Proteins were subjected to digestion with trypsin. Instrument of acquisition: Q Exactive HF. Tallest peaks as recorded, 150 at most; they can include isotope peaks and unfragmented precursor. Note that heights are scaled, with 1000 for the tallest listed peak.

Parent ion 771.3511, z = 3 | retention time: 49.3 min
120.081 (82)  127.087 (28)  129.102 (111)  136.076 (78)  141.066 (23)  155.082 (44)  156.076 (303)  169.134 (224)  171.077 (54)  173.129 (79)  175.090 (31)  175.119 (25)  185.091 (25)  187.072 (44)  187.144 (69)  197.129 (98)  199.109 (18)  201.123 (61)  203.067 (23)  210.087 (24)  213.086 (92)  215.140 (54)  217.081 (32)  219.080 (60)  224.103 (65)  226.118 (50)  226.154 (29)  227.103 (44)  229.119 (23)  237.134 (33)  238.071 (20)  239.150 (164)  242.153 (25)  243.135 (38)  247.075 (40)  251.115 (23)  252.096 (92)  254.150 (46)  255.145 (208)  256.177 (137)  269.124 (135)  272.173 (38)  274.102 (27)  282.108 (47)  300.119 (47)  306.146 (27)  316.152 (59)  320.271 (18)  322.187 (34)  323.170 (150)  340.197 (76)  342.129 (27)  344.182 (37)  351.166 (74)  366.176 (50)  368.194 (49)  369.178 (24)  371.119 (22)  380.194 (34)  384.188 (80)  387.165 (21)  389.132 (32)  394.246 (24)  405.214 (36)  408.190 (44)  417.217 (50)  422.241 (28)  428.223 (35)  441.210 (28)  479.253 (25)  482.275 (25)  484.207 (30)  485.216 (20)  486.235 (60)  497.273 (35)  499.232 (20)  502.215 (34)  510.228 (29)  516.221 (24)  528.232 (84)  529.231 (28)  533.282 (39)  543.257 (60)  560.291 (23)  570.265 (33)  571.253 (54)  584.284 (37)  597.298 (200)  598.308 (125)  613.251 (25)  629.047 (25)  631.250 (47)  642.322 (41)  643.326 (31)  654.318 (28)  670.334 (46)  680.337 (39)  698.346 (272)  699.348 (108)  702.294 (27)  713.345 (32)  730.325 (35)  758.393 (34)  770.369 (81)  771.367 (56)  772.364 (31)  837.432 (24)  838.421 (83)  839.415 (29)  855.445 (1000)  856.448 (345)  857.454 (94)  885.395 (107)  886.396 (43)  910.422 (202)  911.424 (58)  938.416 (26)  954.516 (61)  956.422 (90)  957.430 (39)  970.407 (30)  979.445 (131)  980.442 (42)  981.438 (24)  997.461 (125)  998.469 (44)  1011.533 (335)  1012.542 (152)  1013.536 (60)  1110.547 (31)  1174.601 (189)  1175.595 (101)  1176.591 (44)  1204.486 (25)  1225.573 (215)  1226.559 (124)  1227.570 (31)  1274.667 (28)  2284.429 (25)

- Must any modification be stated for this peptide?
  The answer is no.

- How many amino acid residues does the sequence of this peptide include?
  Peptide length = 21 residues.

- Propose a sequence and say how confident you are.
  VRPEDTPDSLDMADGDTLEVH
Confidence: very strong, 99%
Also possible: none

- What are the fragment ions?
  156.076 y1+, 255.145 y2+, 384.188 y3+, 497.273 y4+, 713.345 y6+, 885.395 y8+, 956.422 y9+, 256.177 b2+, 482.275 b4+, 597.298 b5+, 698.346 b6+, 910.422 b8+, 997.461 b9+, 499.232 b9++, 1110.547 b10+, 1225.573 b11+, 237.134 y2-H2O+, 366.176 y3-H2O+, 938.416 y9-H2O+, 239.150 b2-NH3+, 120.081 b2-NH3++, 680.337 b6-H2O+, 979.445 b9-H2O+, 274.102 int(GDT), 282.108 int(PDS-H2O), 300.119 int(PDS), 316.152 int(DSL), 342.129 int(PED), 344.182 int(TLE), 389.132 int(DGDT), 528.232 int(PDSLD), 529.231 int(PDSLD) M+1, 699.348 b6+ M+1, 886.396 y8+ M+1, 911.424 b8+ M+1, 957.430 y9+ M+1, 980.442 b9-H2O+ M+1, 981.438 b9-H2O+ M+2, 998.469 b9+ M+1

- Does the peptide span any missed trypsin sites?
  Missed cleavages: none.

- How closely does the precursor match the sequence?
  That is an error of +1.8 ppm, since the calculated m/z is 771.3497.